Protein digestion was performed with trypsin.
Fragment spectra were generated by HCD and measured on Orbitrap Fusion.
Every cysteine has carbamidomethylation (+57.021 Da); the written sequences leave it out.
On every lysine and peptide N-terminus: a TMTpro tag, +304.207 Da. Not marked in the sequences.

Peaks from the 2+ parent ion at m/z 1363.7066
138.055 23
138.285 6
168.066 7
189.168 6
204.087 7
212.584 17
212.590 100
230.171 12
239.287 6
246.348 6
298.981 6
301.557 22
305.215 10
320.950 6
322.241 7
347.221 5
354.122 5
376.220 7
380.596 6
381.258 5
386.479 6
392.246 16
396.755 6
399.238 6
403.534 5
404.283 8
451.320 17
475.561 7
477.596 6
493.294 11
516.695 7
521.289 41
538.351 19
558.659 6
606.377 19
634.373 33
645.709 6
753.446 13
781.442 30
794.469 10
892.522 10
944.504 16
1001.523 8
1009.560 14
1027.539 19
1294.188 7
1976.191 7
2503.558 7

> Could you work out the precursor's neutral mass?
The value is 2725.399 Da, the product of (m/z − 1.00728) and 2.

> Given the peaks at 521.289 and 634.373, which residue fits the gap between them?
The residue matching the gap of 113.084 is leucine or isoleucine (L/I), residue mass 113.084.

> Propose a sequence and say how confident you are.
SELFYTLNGSSVDSQQQSK - confident

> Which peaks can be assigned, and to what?
y1 (451.320), y2 (538.351), y4 (794.469), y6 (1009.560), b1 (392.246), b2 (521.289), b3 (634.373), b4 (781.442), b5 (944.504), b6-H2O (1027.539), a2 (493.294), a3 (606.377), a4 (753.446), intact tag (305.215)

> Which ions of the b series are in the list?
b1, b2, b3, b4 and b5.